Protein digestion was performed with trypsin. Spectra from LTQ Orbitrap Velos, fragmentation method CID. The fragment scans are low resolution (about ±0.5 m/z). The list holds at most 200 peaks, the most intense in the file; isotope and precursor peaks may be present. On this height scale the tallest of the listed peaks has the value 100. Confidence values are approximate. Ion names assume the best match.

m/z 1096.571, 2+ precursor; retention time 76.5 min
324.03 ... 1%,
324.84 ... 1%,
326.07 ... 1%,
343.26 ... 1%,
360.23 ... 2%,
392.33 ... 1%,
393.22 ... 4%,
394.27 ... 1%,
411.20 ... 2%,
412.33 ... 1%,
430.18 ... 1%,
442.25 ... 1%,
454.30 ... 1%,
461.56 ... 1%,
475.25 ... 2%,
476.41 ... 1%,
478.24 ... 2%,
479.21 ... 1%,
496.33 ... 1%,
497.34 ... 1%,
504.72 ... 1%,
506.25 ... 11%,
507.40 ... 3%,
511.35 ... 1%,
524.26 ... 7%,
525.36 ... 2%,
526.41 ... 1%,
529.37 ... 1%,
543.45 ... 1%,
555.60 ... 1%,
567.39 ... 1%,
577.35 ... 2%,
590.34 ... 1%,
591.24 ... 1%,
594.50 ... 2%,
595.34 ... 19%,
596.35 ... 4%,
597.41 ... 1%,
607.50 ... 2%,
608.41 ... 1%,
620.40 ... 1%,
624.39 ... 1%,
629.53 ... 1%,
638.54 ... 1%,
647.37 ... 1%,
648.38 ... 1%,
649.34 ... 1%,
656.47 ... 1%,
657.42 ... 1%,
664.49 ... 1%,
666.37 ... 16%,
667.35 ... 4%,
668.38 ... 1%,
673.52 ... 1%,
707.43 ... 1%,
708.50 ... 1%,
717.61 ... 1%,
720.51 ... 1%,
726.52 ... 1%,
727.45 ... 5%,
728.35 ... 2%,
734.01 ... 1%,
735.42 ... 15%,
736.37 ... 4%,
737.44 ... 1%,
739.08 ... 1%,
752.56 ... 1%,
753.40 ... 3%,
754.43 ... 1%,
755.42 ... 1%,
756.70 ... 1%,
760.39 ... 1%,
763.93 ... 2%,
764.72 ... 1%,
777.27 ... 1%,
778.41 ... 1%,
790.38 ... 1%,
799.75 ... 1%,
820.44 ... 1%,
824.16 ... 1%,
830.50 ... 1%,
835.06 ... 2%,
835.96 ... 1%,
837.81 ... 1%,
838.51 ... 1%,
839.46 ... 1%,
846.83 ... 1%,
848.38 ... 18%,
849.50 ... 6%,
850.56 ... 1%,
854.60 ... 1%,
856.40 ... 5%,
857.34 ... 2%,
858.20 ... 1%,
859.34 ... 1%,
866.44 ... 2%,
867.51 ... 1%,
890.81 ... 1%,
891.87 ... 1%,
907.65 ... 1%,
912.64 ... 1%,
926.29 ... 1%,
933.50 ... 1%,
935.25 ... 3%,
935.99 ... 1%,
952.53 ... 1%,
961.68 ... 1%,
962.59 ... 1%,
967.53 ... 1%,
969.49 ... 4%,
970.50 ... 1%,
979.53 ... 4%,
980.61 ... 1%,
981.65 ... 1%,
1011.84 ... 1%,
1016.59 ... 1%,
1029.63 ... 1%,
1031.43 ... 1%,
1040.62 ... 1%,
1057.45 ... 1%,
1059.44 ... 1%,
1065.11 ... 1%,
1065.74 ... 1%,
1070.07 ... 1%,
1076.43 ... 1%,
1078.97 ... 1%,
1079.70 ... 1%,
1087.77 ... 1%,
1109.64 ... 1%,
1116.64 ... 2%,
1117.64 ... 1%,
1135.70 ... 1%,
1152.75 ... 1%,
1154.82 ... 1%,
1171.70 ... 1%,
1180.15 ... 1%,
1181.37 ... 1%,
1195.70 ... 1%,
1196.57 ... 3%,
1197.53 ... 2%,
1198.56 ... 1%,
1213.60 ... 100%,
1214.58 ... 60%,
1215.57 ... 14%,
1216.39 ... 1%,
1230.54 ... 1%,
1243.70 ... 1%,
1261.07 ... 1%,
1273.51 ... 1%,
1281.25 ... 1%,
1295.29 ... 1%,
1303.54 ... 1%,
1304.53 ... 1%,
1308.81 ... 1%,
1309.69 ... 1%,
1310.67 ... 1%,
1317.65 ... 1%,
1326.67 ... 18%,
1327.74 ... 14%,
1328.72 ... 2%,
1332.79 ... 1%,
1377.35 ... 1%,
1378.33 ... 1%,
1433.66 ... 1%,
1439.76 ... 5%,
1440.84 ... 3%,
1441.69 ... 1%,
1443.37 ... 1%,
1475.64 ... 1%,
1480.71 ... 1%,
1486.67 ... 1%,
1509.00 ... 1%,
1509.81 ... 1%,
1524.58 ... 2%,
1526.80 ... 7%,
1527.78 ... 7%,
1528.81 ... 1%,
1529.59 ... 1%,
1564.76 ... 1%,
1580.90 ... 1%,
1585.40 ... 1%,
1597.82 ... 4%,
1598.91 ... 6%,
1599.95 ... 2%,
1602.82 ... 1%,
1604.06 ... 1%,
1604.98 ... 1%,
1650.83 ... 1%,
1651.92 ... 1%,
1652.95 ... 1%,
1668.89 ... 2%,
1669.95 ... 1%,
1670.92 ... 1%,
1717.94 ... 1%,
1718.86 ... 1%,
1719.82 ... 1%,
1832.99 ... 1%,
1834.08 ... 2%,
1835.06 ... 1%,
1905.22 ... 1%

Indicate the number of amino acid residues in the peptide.
Residue count: 20.

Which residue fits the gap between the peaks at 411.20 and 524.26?
Subtraction gives 113.06, which matches the residue mass of leucine or isoleucine (L/I) (113.08).

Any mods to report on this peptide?
Yes, the peptide has cyclisation to pyroglutamate on the N-terminus.

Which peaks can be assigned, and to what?
mz,ion
360.23,y3 +ANR
727.45,y6 +HDD
856.40,y7 +E
969.49,y8 +L
1116.64,y9 +F
1213.60,y10 +P
607.50,y10²⁺
1326.67,y11 +I
1439.76,y12 +L
1526.80,y13 +S
1597.82,y14 +A
1668.89,y15 +A
935.25,y17²⁺ +SL
411.20,b4
524.26,b5 +L
595.34,b6 +A
666.37,b7 +A
753.40,b8 +S
979.53,b10 +LI
1196.57,y10-NH3
393.22,b4-H2O
506.25,b5-H2O
735.42,b8-H2O
848.38,b9-H2O
412.33,b4 M+1
525.36,b5 M+1
596.35,b6 M+1
667.35,b7 M+1
728.35,y6 M+1
754.43,b8 M+1
857.34,y7 M+1
970.50,y8 M+1
980.61,b10 M+1
1117.64,y9 M+1
1197.53,y10-NH3 M+1
1214.58,y10 M+1
1327.74,y11 M+1
1440.84,y12 M+1
1527.78,y13 M+1
1669.95,y15 M+1

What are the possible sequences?
[-17.0265]-QLVSLAASLIPFLEHDDANR
Assignment confidence: 0.99
Competing matches: none close

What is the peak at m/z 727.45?
Identity of m/z 727.45: y6 - the last 6 residues (HDDANR), charge 1+.

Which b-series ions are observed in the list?
b4, b5, b6, b7, b8 and b10.

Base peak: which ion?
At m/z 1213.60: y10, corresponding to the last 10 residues (PFLEHDDANR), charge 1+.

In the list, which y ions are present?
y3, y6, y7, y8, y9, y10, y11, y12, y13, y14, y15 and y17.